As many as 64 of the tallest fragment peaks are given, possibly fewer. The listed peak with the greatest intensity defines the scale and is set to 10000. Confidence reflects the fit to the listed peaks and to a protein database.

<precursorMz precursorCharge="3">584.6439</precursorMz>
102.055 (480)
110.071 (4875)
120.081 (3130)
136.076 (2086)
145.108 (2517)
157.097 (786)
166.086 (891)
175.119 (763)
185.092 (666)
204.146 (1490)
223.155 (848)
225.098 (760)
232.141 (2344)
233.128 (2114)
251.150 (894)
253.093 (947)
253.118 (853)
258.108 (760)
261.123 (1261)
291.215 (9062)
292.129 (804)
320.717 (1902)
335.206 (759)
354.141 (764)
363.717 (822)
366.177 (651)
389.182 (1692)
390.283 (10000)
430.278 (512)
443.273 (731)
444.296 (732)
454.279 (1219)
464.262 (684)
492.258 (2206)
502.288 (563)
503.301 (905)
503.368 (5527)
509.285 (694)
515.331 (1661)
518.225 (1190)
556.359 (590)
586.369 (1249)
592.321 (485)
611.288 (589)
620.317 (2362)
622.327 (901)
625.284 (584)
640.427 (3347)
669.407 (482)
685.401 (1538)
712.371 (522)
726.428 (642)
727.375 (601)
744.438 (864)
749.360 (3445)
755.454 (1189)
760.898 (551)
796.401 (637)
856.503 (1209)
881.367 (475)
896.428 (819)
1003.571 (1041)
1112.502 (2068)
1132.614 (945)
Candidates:
  (+144.10)-SPYQEFTDHLVK(+144.10) (0.99)
Formula: C75[13C]6H122N18[15N]2O23; Intensity explained: 80%; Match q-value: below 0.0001; From protein: Small ribosomal subunit protein uS5 (Rps2, P25444); Residues: 264-275; Species: Mus musculus; Order not fixed by the main ion series: none
Fragment matches:
390.283  y2
291.215  y1
503.368  y3
110.071  immonium H
749.360  b5
640.427  y4
120.081  immonium F
145.108  cleaved tag
620.317  b4
232.141  b1
492.258  b3
233.128  internal-PY-CO
136.076  immonium Y
1112.502  b8
320.717  y4(2+)
389.182  internal-PYQ
204.146  a1
261.123  internal-PY
856.503  y6
518.225  internal-PYQE
755.454  y5
1003.571  y7
253.093  internal-DH
1132.614  y8
622.327  y9-NH3(2+)
251.150  internal-HL
223.155  internal-HL-CO
896.428  b6
292.129  internal-YQ
354.141  internal-TDH
225.098  internal-DH-CO
258.108  internal-QE
464.262  a3
366.177  internal-DHL
625.284  b9(2+)
502.288  y7(2+)
760.898  y11(2+)
712.371  y10(2+)
592.321  a4
102.055  immonium E

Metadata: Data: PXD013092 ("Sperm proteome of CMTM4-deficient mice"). The biological source of the sample is Mus musculus. Recorded for this sample: material: sperm; itraq mix: Cmtm4 knockout and wild type. Digest: trypsin. Data acquired on Q Exactive.